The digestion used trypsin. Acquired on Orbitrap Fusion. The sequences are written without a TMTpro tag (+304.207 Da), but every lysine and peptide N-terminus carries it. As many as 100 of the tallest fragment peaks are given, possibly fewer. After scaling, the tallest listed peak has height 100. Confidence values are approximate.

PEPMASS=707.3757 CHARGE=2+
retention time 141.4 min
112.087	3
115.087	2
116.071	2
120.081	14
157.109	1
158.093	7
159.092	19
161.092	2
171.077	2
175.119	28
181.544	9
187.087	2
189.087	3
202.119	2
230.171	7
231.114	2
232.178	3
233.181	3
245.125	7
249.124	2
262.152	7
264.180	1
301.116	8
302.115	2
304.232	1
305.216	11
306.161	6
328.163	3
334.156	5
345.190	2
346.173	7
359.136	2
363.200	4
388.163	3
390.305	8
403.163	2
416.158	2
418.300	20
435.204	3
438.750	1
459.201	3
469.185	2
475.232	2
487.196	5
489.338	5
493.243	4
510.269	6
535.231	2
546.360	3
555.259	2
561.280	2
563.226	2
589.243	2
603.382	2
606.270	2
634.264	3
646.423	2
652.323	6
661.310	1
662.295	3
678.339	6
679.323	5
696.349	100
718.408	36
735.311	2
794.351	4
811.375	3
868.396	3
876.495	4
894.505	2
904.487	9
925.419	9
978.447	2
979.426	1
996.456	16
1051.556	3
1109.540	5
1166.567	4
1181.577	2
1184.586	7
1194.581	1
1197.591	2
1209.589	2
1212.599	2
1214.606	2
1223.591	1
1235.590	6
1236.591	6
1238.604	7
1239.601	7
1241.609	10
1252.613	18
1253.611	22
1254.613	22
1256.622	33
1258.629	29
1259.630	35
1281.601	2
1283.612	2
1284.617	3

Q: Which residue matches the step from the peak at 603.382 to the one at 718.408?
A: The spacing comes out at 115.026. That corresponds to aspartate (D), residue mass 115.027.

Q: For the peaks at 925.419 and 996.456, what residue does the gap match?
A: The difference is 71.037, which corresponds to alanine (A), residue mass 71.037.

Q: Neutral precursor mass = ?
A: It comes to 1412.737 Da, via (m/z − 1.00728) × 2.

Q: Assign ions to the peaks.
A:
y1+: 175.12
y2+: 262.15
y3+: 363.20
y4+: 510.27
y5+: 696.35
y6+: 811.38
y7+: 868.40
y8+: 925.42
y9+: 996.46
b1+: 418.30
b2+: 489.34
b3+: 546.36
b4+: 603.38
b5+: 718.41
b6+: 904.49
b7+: 1051.56
y1-H2O+: 157.11
y1-NH3+: 158.09
y2-NH3+: 245.13
y3-H2O+: 345.19
y3-NH3+: 346.17
y4-NH3+: 493.24
y5-H2O+: 678.34
y5-NH3+: 679.32
y6-NH3+: 794.35
y9-H2O+: 978.45
y9-NH3+: 979.43
a1+: 390.31
a6+: 876.50
internal TS-CO: 161.09
internal TS-H2O: 171.08
internal TS: 189.09
internal FT-H2O: 231.11
internal FT: 249.12
internal AGGD: 301.12
internal DW: 302.12
internal WF-CO: 306.16
internal WF: 334.16
internal GDW: 359.14
internal GGDW: 416.16
internal WFT: 435.20
imm(R-NH3): 112.09
imm(F): 120.08
imm(W): 159.09
whole tag: 305.22

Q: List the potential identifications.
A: LAGGDWFTSR, probability 0.99

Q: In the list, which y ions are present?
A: y1, y2, y3, y4, y5, y6, y7, y8 and y9.

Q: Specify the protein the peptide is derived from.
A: Serine/threonine-protein phosphatase 2A 65 kDa regulatory subunit A alpha isoform (Ppp2r1a, Q76MZ3), residues 135 to 144.